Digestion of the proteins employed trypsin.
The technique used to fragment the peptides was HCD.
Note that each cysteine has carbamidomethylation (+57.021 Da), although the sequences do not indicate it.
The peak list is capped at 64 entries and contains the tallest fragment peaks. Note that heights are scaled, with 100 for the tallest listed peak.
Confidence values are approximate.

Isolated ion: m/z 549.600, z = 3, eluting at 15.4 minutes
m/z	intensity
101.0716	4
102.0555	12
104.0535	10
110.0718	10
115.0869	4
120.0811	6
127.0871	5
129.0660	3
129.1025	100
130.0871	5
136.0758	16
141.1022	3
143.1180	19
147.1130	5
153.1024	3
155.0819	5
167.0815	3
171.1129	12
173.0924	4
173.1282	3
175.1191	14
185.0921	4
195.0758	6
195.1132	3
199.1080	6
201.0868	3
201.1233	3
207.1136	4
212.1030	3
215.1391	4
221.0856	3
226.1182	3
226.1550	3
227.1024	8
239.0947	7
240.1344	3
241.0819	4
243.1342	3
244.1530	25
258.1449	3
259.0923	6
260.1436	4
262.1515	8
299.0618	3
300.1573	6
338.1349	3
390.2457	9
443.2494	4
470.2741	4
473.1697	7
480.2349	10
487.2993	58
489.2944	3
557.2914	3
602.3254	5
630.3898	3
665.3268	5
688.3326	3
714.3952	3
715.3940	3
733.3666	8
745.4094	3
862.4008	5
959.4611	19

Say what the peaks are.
[(102.0555, "Imm-E"), (104.0535, "Imm-M"), (175.1191, "y1"), (207.1136, "b4-NH3++"), (244.1530, "y4++"), (260.1436, "b2"), (262.1515, "y2"), (300.1573, "internal GLE"), (390.2457, "y3"), (470.2741, "y4-NH3"), (473.1697, "internal PEMD"), (480.2349, "y8++"), (487.2993, "y4"), (602.3254, "y5"), (688.3326, "b6"), (733.3666, "y6"), (862.4008, "y7"), (959.4611, "y8")]

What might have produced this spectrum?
{"MKGLEEPEMDPKSR": "99%"}

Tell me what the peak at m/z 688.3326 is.
mz=688.3326; ion=b6; description=the first 6 residues (MKGLEE), charge 1+

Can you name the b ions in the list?
b2 and b6.

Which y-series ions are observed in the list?
y1, y2, y3, y4, y5, y6, y7 and y8.